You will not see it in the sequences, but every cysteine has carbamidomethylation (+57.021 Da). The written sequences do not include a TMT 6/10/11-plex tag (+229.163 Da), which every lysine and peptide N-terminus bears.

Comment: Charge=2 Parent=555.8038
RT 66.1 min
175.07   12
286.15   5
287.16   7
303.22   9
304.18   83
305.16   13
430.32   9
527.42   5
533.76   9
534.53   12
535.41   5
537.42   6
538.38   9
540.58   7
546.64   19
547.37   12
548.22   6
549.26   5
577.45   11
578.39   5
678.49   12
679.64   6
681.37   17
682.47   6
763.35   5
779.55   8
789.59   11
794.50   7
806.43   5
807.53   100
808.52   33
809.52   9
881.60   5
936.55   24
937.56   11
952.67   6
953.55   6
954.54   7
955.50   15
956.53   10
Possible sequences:
  SLFTEER - 0.99
Chemical formula: C46[13C]4H80N11[15N]O16
Precursor error: +1.0 ppm
Bonds covered: 6 of 6
Source protein: Bicarbonate transport system permease protein CmpB (cmpB, Q55106)
Protein positions: 57-63
Termini: one end was not made by the enzyme
Residues whose order the peaks leave open: none
Identified fragments:
175.07	y1
286.15	y2-18
287.16	y2-17
304.18	y2
430.32	b2
546.64	prec-18(2+)
577.45	b3
578.39	b3 M+1
678.49	b4
679.64	b4 M+1
681.37	y5
682.47	y5 M+1
779.55	a5
794.50	y6
807.53	b5
808.52	b5 M+1
936.55	b6
937.56	b6 M+1

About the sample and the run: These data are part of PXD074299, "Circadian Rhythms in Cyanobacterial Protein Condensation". Origin (species): Synechococcus elongatus PCC 7942 = FACHB-805. Conditions of this sample: strain: PCC 7942; time: dawn; extract: insoluble pellet fraction. Digestion was done with trypsin. Instrument = Orbitrap Fusion Lumos; fragmentation = CID. Low-resolution MS/MS; allow 0.5 m/z on fragment masses.